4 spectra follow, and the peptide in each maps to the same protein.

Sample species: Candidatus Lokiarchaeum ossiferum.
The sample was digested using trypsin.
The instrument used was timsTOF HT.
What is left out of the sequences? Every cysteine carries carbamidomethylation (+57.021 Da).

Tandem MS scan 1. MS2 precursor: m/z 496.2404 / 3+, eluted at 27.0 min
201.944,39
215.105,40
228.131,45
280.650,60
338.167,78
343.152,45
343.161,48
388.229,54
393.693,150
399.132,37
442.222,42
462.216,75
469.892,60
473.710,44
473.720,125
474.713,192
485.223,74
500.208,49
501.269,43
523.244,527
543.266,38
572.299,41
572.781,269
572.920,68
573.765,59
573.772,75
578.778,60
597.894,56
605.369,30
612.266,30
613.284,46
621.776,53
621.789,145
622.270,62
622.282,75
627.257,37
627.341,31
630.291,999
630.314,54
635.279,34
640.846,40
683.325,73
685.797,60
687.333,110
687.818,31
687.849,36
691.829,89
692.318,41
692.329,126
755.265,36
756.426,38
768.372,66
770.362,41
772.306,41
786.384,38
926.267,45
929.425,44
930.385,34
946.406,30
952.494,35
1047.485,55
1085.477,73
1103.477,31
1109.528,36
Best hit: NIDVVCPEGDGRR
Estimated confidence: 99%
Identified fragments: b(2) at 228.131, y(5)^2 at 280.650, b(3) at 343.161, y(7)^2 at 393.693, b(4) at 442.222, y(8)^2 at 473.710, y(9)^2 at 523.244, y(5)-NH3 at 543.266, y(10)^2 at 572.781, y(11)-NH3^2 at 621.776, y(11)-NH3^2 iso1 at 622.282, y(11)^2 at 630.291, b(6)-H2O at 683.325, y(7)-H2O at 768.372, y(7) at 786.384, y(8) at 946.406

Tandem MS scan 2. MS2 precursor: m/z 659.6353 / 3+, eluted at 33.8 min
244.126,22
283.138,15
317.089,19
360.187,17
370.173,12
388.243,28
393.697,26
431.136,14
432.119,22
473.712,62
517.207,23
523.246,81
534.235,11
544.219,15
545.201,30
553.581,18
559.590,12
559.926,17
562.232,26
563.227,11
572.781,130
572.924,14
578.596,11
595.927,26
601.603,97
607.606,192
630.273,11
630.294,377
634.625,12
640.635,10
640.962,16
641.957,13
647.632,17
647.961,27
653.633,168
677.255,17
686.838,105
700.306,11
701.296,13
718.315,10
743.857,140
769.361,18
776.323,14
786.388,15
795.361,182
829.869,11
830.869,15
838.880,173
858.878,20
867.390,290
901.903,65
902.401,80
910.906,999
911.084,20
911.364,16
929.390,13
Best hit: VSGSCNIDVVCPEGDGRR
Estimated confidence: 98%
Identified fragments: y(3) at 388.243, y(7)^2 at 393.697, y(8)^2 at 473.712, y(9)^2 at 523.246, y(10)^2 at 572.781, y(15)^3 at 578.596, y(11)^2 at 630.294, prec-H2O^3 at 653.633, y(12)^2 at 686.838, b(7)-H2O at 700.306, b(7)-NH3 at 701.296, b(7) at 718.315, y(13)^2 at 743.857, y(7)-NH3 at 769.361, y(7) at 786.388, y(15)-NH3^2 at 858.878, y(15)^2 at 867.390, b(17)^2 at 901.903, b(17)^2 iso1 at 902.401, y(8)-NH3 at 929.390

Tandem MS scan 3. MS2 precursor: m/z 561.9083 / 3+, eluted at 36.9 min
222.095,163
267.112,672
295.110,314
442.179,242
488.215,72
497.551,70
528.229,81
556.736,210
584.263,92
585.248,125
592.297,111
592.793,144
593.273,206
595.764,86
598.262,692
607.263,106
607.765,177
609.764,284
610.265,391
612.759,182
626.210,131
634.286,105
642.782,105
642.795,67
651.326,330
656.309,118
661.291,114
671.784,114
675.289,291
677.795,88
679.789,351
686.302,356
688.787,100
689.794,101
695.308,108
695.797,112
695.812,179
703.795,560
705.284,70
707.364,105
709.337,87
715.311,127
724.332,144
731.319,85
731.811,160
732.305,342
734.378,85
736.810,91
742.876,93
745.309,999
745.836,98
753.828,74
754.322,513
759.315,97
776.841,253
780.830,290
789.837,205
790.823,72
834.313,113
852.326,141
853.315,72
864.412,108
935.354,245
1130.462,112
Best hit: MYFLTAHHCGMGTAS
Estimated confidence: 99%
Identified fragments: a(2) at 267.112, b(2) at 295.110, b(3) at 442.179, b(10)^2 at 609.764, b(10)^2 iso1 at 610.265, y(12)-H2O^2 at 612.759, b(5) at 656.309, b(11)^2 at 675.289, y(13)-H2O^2 at 686.302, y(13)^2 at 695.308, y(13)^2 iso1 at 695.812, b(12)^2 at 703.795, b(6)-H2O at 709.337, b(13)-H2O^2 at 745.309, b(13)^2 at 754.322, y(14)^2 at 776.841, b(14)-H2O^2 at 780.830, b(14)^2 at 789.837, b(7) at 864.412

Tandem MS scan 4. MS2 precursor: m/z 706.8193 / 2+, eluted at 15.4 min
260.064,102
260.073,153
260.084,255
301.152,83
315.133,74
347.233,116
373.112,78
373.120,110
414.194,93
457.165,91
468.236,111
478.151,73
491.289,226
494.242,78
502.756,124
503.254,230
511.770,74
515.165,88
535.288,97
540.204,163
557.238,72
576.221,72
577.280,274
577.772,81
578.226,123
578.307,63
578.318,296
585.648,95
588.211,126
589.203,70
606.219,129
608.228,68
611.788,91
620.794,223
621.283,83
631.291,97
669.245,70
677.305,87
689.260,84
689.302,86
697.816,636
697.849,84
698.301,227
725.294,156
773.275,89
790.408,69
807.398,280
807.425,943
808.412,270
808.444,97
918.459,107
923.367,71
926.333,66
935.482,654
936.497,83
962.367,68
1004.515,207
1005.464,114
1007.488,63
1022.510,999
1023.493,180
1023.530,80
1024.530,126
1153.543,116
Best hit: DGSMSQTQSGSTVK
Estimated confidence: 99%
Identified fragments: b(3) at 260.084, y(3) at 347.233, b(4)-H2O at 373.120, y(9)^2 at 468.236, b(5) at 478.151, y(5) at 491.289, y(10)-H2O^2 at 502.756, y(10)-NH3^2 at 503.254, y(11)^2 at 577.280, a(6) at 578.226, y(6) at 578.318, b(6)-H2O at 588.211, b(6)-NH3 at 589.203, b(6) at 606.219, y(12)-H2O^2 at 611.788, y(12)^2 at 620.794, b(7)-H2O at 689.260, prec-H2O^2 at 697.816, prec-NH3^2 at 698.301, y(8)-NH3 at 790.408, y(8) at 807.425, y(9)-NH3 at 918.459, y(9) at 935.482, b(10)-NH3 at 962.367, y(10)-H2O at 1004.515, y(10) at 1022.510, y(11) at 1153.543

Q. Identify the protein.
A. Protease 1 (P15636, Achromobacter lyticus).

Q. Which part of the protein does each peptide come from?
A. VSGSCNIDVVCPEGDGRR (207-224), NIDVVCPEGDGRR (212-224), MYFLTAHHCGMGTAS (255-269), DGSMSQTQSGSTVK (298-311).

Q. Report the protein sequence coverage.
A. Out of 653 residues, 47; that is 7%.